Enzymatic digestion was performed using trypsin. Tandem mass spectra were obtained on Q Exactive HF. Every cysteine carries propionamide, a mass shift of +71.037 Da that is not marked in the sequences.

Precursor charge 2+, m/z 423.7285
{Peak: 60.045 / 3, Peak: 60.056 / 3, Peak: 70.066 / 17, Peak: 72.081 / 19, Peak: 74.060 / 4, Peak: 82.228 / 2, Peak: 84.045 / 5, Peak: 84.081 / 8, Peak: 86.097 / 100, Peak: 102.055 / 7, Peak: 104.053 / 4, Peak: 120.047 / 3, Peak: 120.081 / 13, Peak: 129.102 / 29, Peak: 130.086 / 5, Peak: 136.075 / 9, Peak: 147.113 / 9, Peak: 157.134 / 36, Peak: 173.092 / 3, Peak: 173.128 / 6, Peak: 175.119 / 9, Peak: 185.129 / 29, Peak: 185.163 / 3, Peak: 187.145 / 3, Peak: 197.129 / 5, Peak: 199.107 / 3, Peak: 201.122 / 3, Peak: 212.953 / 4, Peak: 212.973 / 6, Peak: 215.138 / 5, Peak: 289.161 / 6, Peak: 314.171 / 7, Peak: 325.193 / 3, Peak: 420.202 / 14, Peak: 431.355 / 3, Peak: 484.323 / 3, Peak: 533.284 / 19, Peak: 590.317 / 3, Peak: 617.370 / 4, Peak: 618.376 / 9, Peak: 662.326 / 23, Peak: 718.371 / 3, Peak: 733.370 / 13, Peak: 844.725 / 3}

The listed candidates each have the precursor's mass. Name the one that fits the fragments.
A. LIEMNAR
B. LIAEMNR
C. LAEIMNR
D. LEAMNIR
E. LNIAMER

C.

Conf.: 0.99
Ions assigned: [(86.10, "immonium L/I"), (157.13, "a2"), (185.13, "b2"), (662.33, "y5"), (533.28, "y4"), (420.20, "y3"), (733.37, "y6"), (175.12, "y1"), (314.17, "b3"), (102.06, "immonium E"), (289.16, "y2"), (84.05, "immonium E-H2O"), (104.05, "immonium M")]